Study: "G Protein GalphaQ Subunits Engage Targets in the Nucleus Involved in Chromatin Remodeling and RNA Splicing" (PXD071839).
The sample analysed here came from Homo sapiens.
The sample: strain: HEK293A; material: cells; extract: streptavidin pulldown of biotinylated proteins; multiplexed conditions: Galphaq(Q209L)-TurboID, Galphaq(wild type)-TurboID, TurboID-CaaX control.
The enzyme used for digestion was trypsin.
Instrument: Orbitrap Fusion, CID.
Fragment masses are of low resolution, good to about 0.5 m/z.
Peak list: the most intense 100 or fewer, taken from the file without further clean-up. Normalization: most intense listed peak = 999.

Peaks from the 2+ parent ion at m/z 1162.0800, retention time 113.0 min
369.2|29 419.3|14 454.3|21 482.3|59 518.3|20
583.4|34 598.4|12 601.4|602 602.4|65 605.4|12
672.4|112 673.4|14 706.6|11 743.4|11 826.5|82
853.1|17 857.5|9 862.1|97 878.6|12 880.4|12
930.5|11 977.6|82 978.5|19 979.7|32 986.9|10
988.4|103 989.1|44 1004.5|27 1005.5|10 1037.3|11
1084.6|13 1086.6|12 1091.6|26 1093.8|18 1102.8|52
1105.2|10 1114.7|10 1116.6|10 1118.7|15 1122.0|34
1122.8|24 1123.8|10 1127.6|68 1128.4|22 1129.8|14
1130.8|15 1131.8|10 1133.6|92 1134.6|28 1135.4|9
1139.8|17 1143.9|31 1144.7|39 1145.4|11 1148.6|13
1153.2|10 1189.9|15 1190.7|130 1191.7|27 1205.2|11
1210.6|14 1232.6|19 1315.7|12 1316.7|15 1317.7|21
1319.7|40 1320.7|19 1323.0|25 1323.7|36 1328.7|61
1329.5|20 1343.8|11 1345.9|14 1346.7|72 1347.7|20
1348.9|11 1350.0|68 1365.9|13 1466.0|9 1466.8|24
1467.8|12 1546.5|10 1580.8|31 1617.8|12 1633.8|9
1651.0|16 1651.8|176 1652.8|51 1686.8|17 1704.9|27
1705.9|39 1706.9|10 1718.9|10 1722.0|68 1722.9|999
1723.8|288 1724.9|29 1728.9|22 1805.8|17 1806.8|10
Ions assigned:
601.4  y6+
672.4  y7+
1004.5  y10+
1133.6  y11+
1346.7  y13+
977.6  b7+
1091.6  b8+
1190.7  b9+
1319.7  b10+
1466.8  b11+
1580.8  b12+
1651.8  b13+
1722.9  b14+
583.4  y6-H2O+
1328.7  y13-H2O+
1704.9  b14-H2O+
1705.9  b14-NH3+
602.4  y6+ 13C
673.4  y7+ 13C
978.5  b7+ 13C
1005.5  y10+ 13C
1134.6  y11+ 13C
1191.7  b9+ 13C
1320.7  b10+ 13C
1347.7  y13+ 13C
1467.8  b11+ 13C
1652.8  b13+ 13C
1706.9  b14-NH3+ 13C
1723.8  b14+ 13C
Top candidate: (+304.21)-NVSTGDVNVEM(+15.99)NAAPGVDLT
Probability correct: 99%
Modifications: a TMTpro tag on the N-terminus and oxidation on M11 | Precursor mass error: +5.2 ppm | Share of listed intensity explained: 66% | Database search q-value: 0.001 | Taxon: Homo sapiens | Precursor neutral mass: 2322.145 Da | Peptide ends: one end was not made by the enzyme | Residues whose order the peaks leave open: N1-V7, P15-T20